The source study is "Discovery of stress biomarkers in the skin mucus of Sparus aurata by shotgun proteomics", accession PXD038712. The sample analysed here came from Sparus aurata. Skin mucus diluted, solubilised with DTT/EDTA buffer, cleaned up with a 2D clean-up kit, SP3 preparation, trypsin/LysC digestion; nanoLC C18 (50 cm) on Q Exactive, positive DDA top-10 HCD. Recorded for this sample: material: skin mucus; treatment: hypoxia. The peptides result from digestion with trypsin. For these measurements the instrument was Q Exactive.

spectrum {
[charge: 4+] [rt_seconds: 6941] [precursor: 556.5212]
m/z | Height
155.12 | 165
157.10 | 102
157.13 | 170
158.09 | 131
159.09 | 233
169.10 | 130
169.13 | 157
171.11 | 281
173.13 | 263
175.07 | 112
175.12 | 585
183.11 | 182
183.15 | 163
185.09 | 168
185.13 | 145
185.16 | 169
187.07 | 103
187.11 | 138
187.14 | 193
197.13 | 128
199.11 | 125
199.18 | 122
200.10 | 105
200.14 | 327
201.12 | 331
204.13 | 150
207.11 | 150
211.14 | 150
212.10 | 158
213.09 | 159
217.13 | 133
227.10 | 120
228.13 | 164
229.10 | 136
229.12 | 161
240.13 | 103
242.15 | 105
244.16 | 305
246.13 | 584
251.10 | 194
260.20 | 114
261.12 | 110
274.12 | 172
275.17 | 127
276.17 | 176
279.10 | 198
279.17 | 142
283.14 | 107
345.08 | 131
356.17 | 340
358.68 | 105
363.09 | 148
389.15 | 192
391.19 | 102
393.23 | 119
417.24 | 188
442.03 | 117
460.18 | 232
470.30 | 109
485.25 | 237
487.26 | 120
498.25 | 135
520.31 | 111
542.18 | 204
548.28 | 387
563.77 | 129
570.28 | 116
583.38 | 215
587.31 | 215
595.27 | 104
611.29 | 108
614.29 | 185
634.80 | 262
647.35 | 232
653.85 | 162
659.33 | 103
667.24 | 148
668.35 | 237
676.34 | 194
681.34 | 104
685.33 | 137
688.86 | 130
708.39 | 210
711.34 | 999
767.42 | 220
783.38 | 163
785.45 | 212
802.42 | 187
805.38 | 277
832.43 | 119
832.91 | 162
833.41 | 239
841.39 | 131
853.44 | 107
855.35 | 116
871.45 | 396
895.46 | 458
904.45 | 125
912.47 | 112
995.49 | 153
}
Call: C[Carbamidomethyl]LDAVVSTRHEMLPEFYR
Match probability: 0.99
Competing matches: none in contention
Formula: C97H151N27O29S2
Theoretical neutral mass: 2222.0612 Da
Mass error: -2.5 ppm
Intensity explained: 25%
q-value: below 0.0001
From protein: Cullin-associated and neddylation-dissociated 1 (CAND1, A0A671W972)
Location: 368-385
Protein's organism: Sparus aurata
Precursor neutral mass: 2222.056 Da
Stretches of unproven order: C1-L2, S7-R9, M12-L13, F16-Y17
Peak identities: y5 (711.34) | y1 (175.12) | a2 (246.13) | y5^2+ (356.17) | b11^2+ (634.80) | y13^2+ isotope (833.41) | y3 (485.25) | b4 (460.18) | b3 (389.15) | y4 (614.29) | b2 (274.12) | y12^2+ (783.38) | y13^2+ (832.91) | y1-NH3 (158.09) | b10^2+ (570.28) | y9^2+ (611.29)
Probable second peptide in the scan: KVELLVQMEDFEGK (3+, m/z 555.62): y2 (204.13) | b4 (470.30) | b5 (583.38) | y5 (595.27) | y7 (855.35)